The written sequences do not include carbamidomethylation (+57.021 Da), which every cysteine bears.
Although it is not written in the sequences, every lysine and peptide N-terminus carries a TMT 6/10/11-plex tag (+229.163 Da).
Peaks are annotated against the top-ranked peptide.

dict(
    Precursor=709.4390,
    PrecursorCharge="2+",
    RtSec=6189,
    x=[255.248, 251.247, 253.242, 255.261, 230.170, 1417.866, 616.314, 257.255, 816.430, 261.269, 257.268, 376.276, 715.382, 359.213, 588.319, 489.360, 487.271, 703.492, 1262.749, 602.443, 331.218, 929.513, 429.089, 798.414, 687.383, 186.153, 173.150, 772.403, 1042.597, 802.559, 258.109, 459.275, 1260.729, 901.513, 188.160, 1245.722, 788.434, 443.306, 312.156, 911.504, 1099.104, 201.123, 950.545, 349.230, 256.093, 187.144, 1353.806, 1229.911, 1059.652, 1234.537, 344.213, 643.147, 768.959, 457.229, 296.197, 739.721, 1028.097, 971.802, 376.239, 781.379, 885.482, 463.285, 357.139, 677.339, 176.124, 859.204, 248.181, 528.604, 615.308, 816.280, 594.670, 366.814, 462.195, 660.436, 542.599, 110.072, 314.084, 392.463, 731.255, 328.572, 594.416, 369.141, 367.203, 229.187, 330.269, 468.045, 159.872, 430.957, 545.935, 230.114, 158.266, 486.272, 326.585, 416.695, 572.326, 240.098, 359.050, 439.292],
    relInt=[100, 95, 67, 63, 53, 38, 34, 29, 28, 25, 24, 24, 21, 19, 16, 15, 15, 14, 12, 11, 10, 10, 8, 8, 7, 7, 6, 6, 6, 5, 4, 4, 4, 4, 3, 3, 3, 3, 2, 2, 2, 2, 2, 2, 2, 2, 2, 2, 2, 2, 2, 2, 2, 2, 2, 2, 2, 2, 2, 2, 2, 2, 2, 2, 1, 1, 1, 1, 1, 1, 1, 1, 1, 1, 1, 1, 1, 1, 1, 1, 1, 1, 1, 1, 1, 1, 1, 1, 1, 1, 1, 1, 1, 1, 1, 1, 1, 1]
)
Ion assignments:
376.276	y1+
489.360	y2+
602.443	y3+
703.492	y4+
802.559	y5+
1059.652	y7+
359.213	b1+
487.271	b2+
616.314	b3+
715.382	b4+
816.430	b5+
929.513	b6+
1042.597	b7+
798.414	b5-H2O+
911.504	b6-H2O+
331.218	a1+
459.275	a2+
588.319	a3+
687.383	a4+
788.434	a5+
901.513	a6+
1417.866	prec+
230.170	cleaved tag
Best candidate: EQEVTLLK (prob. 0.99)
Precursor mass error: +2.9 ppm
Intensity explained: 39%
Backbone bonds with an ion: 7 of 7
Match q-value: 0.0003
Protein's organism: Cyprinodon variegatus
Precursor neutral mass: 1416.863 Da
Stretches of unproven order: none

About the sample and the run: Taxonomy: Cyprinodon variegatus. The sample: run type: fraction series; material: liver; sex: male; TMT mix: 5 ethinyl estradiol 100 ng/L pools and 5 solvent control (DMSO) pools; time: 7 days exposure. Digestion: trypsin. MS used: LTQ Orbitrap Elite.